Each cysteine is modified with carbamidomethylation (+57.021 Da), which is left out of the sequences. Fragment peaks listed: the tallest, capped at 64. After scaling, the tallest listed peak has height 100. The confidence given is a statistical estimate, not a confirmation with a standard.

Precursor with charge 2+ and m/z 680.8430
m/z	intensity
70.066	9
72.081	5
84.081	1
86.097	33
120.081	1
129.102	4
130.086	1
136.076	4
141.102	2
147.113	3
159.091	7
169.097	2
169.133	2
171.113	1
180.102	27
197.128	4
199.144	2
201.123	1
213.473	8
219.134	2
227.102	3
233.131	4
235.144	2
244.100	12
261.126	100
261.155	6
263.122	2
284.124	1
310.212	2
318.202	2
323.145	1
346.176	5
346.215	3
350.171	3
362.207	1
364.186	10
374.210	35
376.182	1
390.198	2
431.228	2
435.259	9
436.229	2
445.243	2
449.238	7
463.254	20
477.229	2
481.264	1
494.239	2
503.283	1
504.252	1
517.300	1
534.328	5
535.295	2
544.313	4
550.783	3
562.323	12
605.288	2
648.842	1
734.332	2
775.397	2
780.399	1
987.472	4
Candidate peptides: {"IM[Oxidation]IPDGTNLENK": 0.99}
Modified residues: oxidation on M2 | Theoretical neutral mass: 1359.6704 Da | Precursor error: +0.8 ppm | Matched intensity: 55% | Bond coverage: 7 of 11 | Organism: Cryptococcus neoformans | Neutral mass: 1359.671 Da | Order not fixed by the main ion series: I1-M2, P4-D5, G6-N8
Fragment ions:
147.113,y1
261.155,y2
390.198,y3
503.283,y4
775.397,y7
987.472,y9
494.239,y9^2+
550.783,y10^2+
261.126,b2
374.210,b3
129.102,y1-18
130.086,y1-17
197.128,b2-64
310.212,b3-64
233.131,a2
346.215,a3
648.842,parent-64^2+
70.066,imm P
84.081,imm K-17
86.097,imm L/I

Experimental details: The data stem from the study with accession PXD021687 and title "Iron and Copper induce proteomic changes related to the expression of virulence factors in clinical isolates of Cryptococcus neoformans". In terms of species, the sample is from Cryptococcus neoformans VNI. Conditions of this sample: strain: clinical isolate 2807 (VNI); material: cytoplasmic protein extract of yeast cells; medium: minimal medium. Digest: trypsin. What were the spectra measured on? Q Exactive HF.